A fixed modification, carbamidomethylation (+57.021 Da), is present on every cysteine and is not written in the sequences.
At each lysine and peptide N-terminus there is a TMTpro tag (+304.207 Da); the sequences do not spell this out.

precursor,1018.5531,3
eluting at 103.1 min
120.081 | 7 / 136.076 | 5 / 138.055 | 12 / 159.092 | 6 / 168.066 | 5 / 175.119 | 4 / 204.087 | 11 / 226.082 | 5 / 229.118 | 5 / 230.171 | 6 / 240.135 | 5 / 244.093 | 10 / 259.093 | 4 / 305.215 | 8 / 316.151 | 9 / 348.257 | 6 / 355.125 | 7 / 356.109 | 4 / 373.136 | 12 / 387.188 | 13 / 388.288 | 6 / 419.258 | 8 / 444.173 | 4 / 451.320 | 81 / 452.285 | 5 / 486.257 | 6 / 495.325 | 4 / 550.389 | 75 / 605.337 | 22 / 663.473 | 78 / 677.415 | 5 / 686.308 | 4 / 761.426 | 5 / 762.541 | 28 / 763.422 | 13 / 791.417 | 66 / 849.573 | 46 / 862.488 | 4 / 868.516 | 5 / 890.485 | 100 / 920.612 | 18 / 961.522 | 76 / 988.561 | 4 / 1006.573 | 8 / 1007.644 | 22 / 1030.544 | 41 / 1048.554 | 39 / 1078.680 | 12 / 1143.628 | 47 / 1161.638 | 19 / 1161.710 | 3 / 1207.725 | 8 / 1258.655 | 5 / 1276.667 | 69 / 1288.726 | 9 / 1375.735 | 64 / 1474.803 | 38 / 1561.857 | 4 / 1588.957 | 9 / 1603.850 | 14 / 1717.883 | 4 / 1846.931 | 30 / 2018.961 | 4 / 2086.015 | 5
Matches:
1. NWWVASIDVVENEEASASVIVK [high]
Modifications: only the fixed ones; Monoisotopic mass: 3052.6366 Da; Error: +0.3 ppm; Matched intensity: 88%; Bond coverage: 21 of 21; Species: Rattus norvegicus; Neutral mass: 3052.637 Da; Stretches of unproven order: none
Matched peaks:
immonium W	159.092
int EN-H2O	226.082
int ID	229.118
int EN	244.093
int EE	259.093
cleaved tag	305.215
int SID	316.151
int ENE-H2O	355.125
int ENE	373.136
int ASID	387.188
b(1)+	419.258
int NEEA	444.173
y(1)+	451.320
y(2)+	550.389
b(2)+	605.337
y(3)+	663.473
y(4)+	762.541
a(3)+	763.422
b(3)+	791.417
y(5)+	849.573
a(4)+	862.488
b(4)+	890.485
y(6)+	920.612
b(5)+	961.522
y(7)+	1007.644
b(6)-H2O+	1030.544
b(6)+	1048.554
y(8)+	1078.680
b(7)-H2O+	1143.628
b(7)+	1161.638
y(9)+	1207.725
b(8)-H2O+	1258.655
b(8)+	1276.667
b(9)+	1375.735
b(10)+	1474.803
b(11)+	1603.850
b(12)+	1717.883
b(13)+	1846.931

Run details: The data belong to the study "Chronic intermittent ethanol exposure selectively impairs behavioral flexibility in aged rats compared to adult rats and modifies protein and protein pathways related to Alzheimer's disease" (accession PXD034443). Sample species: Rattus norvegicus. Sample conditions: material: hippocampus; time: aged (70 weeks old at start); tmt mix: ethanol gavage and water gavage rats; fraction: 4. Proteolysis was carried out with trypsin. MS used: Q Exactive HF.